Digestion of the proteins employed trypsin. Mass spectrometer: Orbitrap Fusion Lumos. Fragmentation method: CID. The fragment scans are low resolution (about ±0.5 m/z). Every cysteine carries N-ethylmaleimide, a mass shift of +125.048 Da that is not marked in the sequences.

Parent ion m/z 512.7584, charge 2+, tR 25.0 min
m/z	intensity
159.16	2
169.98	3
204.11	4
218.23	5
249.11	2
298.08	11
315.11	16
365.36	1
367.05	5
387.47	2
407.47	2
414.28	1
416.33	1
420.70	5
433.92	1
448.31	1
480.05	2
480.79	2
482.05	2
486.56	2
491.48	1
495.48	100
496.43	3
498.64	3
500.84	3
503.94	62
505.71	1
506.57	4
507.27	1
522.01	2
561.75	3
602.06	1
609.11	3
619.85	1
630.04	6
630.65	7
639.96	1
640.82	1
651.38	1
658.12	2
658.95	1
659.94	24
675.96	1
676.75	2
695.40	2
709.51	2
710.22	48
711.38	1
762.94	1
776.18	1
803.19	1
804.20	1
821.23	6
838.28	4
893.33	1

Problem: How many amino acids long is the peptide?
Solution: Number of residues: 8.

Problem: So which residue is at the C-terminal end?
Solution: It is lysine (K).

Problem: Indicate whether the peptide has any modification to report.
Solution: No reportable modification.

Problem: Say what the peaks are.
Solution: 503.94 is prec-18^2; 710.22 is y6; 315.11 is b2; 298.08 is b2-17; 367.05 is y3; 204.11 is y2; 838.28 is y7; 609.11 is y5; 480.05 is y4; 711.38 is y6 iso1

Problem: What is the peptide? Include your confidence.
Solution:
1. WQTELYGK, firm, 99%

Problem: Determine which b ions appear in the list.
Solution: b2.

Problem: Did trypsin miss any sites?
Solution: No, none.

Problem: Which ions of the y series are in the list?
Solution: y2, y3, y4, y5, y6 and y7.

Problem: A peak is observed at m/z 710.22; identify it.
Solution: Peak m/z 710.22 -> y6: the last 6 residues (TELYGK), charge 1+.